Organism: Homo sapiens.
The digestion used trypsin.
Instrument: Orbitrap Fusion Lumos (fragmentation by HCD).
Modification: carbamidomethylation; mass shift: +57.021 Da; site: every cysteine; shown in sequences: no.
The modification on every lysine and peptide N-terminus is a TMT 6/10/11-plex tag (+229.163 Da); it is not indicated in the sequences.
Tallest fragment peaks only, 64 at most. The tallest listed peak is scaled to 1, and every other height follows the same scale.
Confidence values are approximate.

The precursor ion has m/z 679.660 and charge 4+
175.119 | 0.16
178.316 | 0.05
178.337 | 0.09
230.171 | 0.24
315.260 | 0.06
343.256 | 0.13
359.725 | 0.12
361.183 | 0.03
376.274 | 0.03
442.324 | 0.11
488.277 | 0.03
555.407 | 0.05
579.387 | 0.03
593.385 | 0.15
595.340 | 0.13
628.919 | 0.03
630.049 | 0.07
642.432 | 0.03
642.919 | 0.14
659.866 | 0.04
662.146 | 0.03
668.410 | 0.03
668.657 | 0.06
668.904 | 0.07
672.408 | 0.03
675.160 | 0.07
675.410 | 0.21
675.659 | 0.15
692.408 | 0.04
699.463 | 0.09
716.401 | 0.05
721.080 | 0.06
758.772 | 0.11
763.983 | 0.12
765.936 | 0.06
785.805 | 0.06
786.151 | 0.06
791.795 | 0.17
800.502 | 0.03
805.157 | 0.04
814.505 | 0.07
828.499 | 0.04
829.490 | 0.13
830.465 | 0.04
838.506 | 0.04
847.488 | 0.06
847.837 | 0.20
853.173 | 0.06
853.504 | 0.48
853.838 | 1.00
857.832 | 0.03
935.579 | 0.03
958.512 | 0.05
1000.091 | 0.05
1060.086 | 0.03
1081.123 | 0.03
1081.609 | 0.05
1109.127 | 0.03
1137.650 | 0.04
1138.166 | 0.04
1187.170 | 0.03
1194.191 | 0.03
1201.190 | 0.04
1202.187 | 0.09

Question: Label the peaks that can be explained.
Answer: 175.12 [y1] | 230.17 [intact tag] | 315.26 [a1] | 343.26 [b1] | 359.73 [y4++] | 361.18 [y3] | 442.32 [b2] | 488.28 [y6++] | 555.41 [b3] | 593.39 [b7++] | 595.34 [y8++] | 630.05 [y12+++] | 642.43 [b4] | 642.92 [b8++] | 659.87 [y9++] | 675.16 [prec-H2O++++] | 675.41 [prec-NH3++++] | 675.66 [prec-NH3++++ isotope] | 699.46 [b5] | 716.40 [y10++] | 721.08 [y15+++] | 758.77 [y16+++] | 763.98 [b10++] | 765.94 [y11++] | 785.81 [b15+++] | 791.80 [y17+++] | 814.51 [b11++] | 828.50 [b6] | 829.49 [y5-H2O] | 830.47 [y5-NH3] | 847.49 [y5] | 847.84 [b17+++] | 935.58 [y12-H2O++] | 958.51 [y6-NH3] | 1000.09 [y13-H2O++] | 1081.12 [y15++] | 1137.65 [y16++] | 1187.17 [y17++]

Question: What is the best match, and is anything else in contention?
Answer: LVLSGEKVLETLQEKGER (near certain, 99%)

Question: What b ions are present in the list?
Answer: b1, b2, b3, b4, b5, b6, b7, b8, b10, b11, b15 and b17.